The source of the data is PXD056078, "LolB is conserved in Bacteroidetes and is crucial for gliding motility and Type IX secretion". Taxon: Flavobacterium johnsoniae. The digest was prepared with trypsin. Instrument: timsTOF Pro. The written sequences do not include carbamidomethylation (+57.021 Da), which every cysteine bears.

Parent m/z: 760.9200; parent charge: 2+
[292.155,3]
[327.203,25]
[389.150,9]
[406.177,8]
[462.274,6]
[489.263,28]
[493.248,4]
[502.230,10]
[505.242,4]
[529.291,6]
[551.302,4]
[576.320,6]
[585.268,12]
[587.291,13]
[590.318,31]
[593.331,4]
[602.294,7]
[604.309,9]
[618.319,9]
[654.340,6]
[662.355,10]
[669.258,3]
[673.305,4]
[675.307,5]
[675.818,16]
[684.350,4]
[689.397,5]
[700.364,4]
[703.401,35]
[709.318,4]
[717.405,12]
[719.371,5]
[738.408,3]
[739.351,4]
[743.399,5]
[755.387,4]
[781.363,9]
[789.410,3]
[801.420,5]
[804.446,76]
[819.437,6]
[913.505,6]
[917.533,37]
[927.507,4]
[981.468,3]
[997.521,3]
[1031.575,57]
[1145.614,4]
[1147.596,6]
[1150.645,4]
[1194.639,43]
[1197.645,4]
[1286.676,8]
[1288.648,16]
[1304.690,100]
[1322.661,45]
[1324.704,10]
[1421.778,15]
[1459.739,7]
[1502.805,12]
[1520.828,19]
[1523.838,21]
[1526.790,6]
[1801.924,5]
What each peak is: {"489.263": "y4", "590.318": "y5", "703.401": "y6", "804.446": "y7", "917.533": "y8", "1031.575": "y9", "1194.639": "y10", "1421.778": "y12", "327.203": "b3", "604.309": "b5", "1304.690": "y11-H2O", "587.291": "b5-NH3", "700.364": "b6-NH3", "801.420": "b7-NH3", "913.505": "b8-H2O", "1520.828": "precursor", "505.242": "int VQYN"}
Rank 1: VVQYNLTLTNVEK (prob. 0.99)
Modified residues: none
Elemental formula: C68H113N17O22
Precursor error: +0.6 ppm
Explained intensity: 59%
Precursor neutral mass: 1519.825 Da